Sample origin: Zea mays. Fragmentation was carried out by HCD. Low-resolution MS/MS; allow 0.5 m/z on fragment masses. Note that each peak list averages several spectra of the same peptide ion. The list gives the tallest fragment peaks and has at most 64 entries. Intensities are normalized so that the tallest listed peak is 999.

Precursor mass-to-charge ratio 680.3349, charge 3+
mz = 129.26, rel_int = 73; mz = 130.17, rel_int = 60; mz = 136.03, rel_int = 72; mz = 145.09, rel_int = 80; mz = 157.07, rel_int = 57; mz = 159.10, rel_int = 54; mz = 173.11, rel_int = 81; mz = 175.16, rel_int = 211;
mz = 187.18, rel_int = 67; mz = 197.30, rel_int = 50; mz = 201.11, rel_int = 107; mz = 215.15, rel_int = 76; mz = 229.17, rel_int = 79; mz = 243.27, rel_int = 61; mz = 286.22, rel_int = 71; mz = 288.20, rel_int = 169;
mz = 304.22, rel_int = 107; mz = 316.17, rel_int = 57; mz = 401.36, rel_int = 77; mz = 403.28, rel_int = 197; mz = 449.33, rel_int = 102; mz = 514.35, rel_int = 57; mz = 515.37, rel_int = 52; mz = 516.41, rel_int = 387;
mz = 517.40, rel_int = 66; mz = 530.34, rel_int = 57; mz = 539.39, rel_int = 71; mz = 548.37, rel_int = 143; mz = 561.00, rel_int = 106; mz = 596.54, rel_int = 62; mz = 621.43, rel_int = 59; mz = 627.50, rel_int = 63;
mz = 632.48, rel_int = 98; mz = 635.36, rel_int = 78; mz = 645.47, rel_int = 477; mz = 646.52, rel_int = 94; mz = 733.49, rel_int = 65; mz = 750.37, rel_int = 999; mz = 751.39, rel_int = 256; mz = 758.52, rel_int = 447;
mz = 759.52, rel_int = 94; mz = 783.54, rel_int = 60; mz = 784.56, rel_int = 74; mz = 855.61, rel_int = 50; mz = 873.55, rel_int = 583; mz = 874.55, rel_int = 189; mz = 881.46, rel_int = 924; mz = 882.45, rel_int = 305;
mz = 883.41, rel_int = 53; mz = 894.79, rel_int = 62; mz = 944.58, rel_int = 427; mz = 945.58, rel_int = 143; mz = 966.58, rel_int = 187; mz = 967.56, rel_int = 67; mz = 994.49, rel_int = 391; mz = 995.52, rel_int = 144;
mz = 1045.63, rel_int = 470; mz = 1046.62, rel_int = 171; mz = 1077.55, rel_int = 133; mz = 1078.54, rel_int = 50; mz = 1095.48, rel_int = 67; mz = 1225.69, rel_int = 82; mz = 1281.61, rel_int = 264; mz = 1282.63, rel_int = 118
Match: RYEWDMLTADLELVER
Reliability: very strong
Modifications: none
Elemental formula: C90H139N23O29S
Monoisotopic mass: 2037.9830 Da
Order not shown by the fragments: R1-E3
Assignments:
| m/z | ion |
|---|---|
| 129.26 | a1 |
| 136.03 | imm(Y) |
| 159.10 | imm(W) |
| 175.16 | y1 |
| 286.22 | y2-H2O |
| 304.22 | y2 |
| 403.28 | y3 |
| 449.33 | b3 |
| 514.35 | y9-H2O 2+ |
| 516.41 | y4 |
| 517.40 | y4 iso1 |
| 539.39 | b8-H2O 2+ |
| 548.37 | b8 2+ |
| 627.50 | y5-H2O |
| 632.48 | b10-H2O 2+ |
| 635.36 | b4 |
| 645.47 | y5 |
| 646.52 | y5 iso1 |
| 750.37 | b5 |
| 751.39 | b5 iso1 |
| 758.52 | y6 |
| 759.52 | y6 iso1 |
| 855.61 | y7-H2O |
| 873.55 | y7 |
| 874.55 | y7 iso1 |
| 881.46 | b6 |
| 882.45 | b6 iso1 |
| 944.58 | y8 |
| 945.58 | y8 iso1 |
| 966.58 | a7 |
| 994.49 | b7 |
| 995.52 | b7 iso1 |
| 1045.63 | y9 |
| 1046.62 | y9 iso1 |
| 1077.55 | b8-H2O |
| 1095.48 | b8 |
| 1281.61 | b10 |
| 1282.63 | b10 iso1 |